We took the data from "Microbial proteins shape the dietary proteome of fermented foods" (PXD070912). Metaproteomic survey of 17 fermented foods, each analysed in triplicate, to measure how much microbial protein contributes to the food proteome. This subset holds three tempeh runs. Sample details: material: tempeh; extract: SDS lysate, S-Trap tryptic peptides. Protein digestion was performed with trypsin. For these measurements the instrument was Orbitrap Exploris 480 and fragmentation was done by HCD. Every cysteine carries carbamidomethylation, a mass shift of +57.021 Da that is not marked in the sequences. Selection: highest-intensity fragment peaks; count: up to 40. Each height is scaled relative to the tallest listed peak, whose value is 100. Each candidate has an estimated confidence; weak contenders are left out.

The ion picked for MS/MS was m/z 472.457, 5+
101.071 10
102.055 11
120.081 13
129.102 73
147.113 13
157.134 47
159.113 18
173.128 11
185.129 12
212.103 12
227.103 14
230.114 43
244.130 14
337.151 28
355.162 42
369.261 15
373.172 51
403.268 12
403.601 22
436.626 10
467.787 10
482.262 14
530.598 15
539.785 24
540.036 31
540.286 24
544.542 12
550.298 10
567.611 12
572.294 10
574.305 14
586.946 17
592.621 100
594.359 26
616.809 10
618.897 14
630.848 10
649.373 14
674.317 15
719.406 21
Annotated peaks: 102.055 is immonium E | 129.102 is y1-18 | 147.113 is y1 | 157.134 is a2 | 185.129 is b2 | 373.172 is y8-17^2 | 482.262 is b5-17
Putative IDs:
* AIEGKDSAVGKLGELKESAADAAK, toss-up, 60%